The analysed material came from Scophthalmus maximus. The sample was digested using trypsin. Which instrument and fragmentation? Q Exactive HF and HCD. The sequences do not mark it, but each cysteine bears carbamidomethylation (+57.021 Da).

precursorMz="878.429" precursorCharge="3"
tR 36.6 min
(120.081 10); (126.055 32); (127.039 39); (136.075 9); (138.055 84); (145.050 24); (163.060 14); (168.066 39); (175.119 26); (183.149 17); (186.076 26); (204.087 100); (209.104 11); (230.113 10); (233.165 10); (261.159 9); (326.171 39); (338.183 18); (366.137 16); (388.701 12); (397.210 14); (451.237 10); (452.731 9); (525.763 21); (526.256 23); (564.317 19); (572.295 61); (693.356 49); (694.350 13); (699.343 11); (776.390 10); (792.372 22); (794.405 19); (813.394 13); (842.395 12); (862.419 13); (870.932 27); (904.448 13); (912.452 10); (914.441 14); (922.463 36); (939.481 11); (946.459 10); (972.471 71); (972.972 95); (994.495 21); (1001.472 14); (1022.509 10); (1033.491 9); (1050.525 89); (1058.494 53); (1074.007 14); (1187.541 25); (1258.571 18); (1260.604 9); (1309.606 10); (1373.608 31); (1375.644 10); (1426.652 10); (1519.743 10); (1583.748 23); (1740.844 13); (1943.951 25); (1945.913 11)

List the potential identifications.
HAIELETQQPLDAEGSTNTM[Oxidation]LYR [90%]

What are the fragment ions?
175.119 [y1], 338.183 [y2], 699.343 [y5], 813.394 [y6], 914.441 [y7], 1001.472 [y8], 1058.494 [y9], 1187.541 [y10], 1258.571 [y11], 1373.608 [y12], 1583.748 [y14], 792.372 [y14++], 209.104 [b2], 564.317 [b5], 693.356 [b6], 794.405 [b7], 922.463 [b8], 1050.525 [b9], 525.763 [b9++], 994.495 [y9-CH4SO], 1309.606 [y12-CH4SO], 1519.743 [y14-CH4SO], 776.390 [b7-H2O], 388.701 [b7-H2O++], 904.448 [b8-H2O], 452.731 [b8-H2O++], 1033.491 [b9-NH3], 326.171 [internal PLD], 397.210 [internal PLDA], 136.075 [immonium Y]

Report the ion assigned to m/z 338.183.
m/z 338.183, ion y2, the last 2 residues (YR), charge 1+.

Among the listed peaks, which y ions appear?
y1, y2, y5, y6, y7, y8, y9, y10, y11, y12 and y14.